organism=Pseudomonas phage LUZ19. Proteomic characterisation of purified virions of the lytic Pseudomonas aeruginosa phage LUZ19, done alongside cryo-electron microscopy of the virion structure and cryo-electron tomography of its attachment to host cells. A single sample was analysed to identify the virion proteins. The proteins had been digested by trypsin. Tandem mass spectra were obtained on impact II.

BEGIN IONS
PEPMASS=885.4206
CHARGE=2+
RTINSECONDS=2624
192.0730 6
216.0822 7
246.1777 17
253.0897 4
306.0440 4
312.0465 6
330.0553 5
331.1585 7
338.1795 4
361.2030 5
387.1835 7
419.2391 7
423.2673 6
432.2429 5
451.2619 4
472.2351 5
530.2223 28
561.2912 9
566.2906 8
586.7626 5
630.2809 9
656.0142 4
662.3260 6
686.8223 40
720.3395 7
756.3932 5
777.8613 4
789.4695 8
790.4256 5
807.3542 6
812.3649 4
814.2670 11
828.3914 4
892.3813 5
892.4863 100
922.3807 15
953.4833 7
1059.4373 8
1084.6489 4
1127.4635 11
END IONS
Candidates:
* SKDLDEEYKQDLMR - fairly confident
Modified residues: none | Calculated mass: 1768.8302 Da | Mass error: -2.0 ppm | Intensity explained: 10% | Bond coverage: 6 of 13 | Protein match: Head-tail connector protein (gp30, A9J7B4) | Protein positions: 174-187 | Species: Pseudomonas phage | Order taken from the database: S1-K2, L4-E7, Q10-D11, L12-R14
Assigned peaks:
mz,ion
331.1585,b3
419.2391,y3
662.3260,y5
720.3395,y11++
777.8613,y12++
790.4256,y6
953.4833,y7